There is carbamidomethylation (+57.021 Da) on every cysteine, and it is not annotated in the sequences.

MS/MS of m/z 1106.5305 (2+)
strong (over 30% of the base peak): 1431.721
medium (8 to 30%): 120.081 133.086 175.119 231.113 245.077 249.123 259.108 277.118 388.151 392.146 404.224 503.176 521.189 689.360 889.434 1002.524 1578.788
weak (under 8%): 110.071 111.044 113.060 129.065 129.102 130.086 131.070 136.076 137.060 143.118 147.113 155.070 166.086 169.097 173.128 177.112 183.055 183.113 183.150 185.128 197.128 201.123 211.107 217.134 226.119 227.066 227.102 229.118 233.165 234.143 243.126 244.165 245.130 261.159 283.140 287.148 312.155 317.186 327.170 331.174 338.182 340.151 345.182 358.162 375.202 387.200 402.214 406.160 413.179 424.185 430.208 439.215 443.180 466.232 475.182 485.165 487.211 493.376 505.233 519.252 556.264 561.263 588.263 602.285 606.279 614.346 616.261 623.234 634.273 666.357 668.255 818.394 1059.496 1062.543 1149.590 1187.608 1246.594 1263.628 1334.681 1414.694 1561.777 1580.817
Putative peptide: EFEDIFPANFIAEGIDQTR
Conf.: high, 99%
Intensity explained: 72%
Bonds covered: 15 of 18
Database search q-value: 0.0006
Source protein: Isoleucine--tRNA ligase, cytoplasmic (LOC118274277, A0A2H1W1Y2)
Residues: 548-566
Species: Spodoptera frugiperda
Measured neutral mass: 2211.046 Da
Stretches of unproven order: E1-F2, G14-I15, Q17-T18
Peak labels: 120.081 imm F, 169.097 internal-PA, 175.119 y(1), 185.128 internal-IA, 201.123 internal-DI-CO, 217.134 internal-FP-CO, 227.066 internal-ED-H2O, 229.118 internal-DI, 233.165 internal-IF-CO, 245.077 internal-ED, 245.130 internal-FP, 249.123 a(2), 259.108 b(2)-H2O, 261.159 internal-IF, 277.118 b(2), 283.140 internal-PAN, 340.151 internal-EDI-H2O, 358.162 internal-EDI, 375.202 internal-NFI, 387.200 y(3)-NH3, 388.151 b(3)-H2O, 392.146 internal-FED, 404.224 y(3), 406.160 b(3), 430.208 internal-FPAN, 503.176 b(4)-H2O, 519.252 y(4), 521.189 b(4), 606.279 a(5), 616.261 b(5)-H2O, 634.273 b(5), 689.360 y(6), 818.394 y(7), 889.434 y(8), 1002.524 y(9), 1149.590 y(10), 1246.594 y(11)-NH3, 1263.628 y(11), 1334.681 y(12), 1414.694 y(13)-NH3, 1431.721 y(13), 1561.777 y(14)-NH3, 1578.788 y(14)

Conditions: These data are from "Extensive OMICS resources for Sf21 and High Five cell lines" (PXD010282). Organisms in this study: Spodoptera frugiperda and Trichoplusia ni. Sample details: strain: Sf21; material: cells; extract: tryptic peptides, high pH reversed-phase prefractionated; method: MaxQuant Andromeda peak list, HCD FTMS. The proteins were cleaved with trypsin. Charge deconvolution was applied to those fragments whose charge was readable.